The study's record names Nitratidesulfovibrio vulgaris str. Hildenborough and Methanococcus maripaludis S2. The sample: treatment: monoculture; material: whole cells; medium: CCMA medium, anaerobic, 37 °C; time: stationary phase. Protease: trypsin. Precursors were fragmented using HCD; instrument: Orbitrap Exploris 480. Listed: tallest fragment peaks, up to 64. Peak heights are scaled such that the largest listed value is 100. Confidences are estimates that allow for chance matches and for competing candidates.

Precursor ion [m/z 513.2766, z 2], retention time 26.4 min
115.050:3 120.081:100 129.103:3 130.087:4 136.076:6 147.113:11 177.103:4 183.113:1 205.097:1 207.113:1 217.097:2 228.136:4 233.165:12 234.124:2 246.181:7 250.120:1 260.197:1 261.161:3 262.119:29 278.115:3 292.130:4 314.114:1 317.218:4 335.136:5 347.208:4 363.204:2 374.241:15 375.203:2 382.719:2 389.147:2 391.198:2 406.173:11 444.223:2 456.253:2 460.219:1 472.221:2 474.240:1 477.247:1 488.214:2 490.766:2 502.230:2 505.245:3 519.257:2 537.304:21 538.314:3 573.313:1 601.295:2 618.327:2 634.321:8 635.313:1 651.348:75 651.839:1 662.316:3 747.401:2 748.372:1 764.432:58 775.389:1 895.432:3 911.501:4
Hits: {"GGFLNYGAVK": 0.99}
Modifications: none
Calculated monoisotopic mass: 1024.5342 Da
Explained intensity: 90%
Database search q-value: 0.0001
Protein match: Large ribosomal subunit protein uL3 (rpl3, Q6LX10)
Location: 278-287
Taxon: Methanococcus maripaludis
Interpreted peaks: 147.113 y1, 246.181 y2, 317.218 y3, 374.241 y4, 537.304 y5, 651.348 y6, 764.432 y7, 382.719 y7^2, 911.501 y8, 456.253 y8^2, 115.050 b2, 262.119 b3, 375.203 b4, 129.103 y1-H2O, 130.087 y1-NH3, 634.321 y6-NH3, 747.401 y7-NH3, 472.221 b5-NH3, 234.124 a3, 347.208 a4, 177.103 int. GF-CO, 205.097 int. GF, 228.136 int. LN, 233.165 int. FL-CO, 250.120 int. NY-CO, 261.161 int. FL, 278.115 int. NY, 292.130 int. YGA, 335.136 int. NYG, 391.198 int. LNY, 406.173 int. NYGA, 120.081 immonium F, 136.076 immonium Y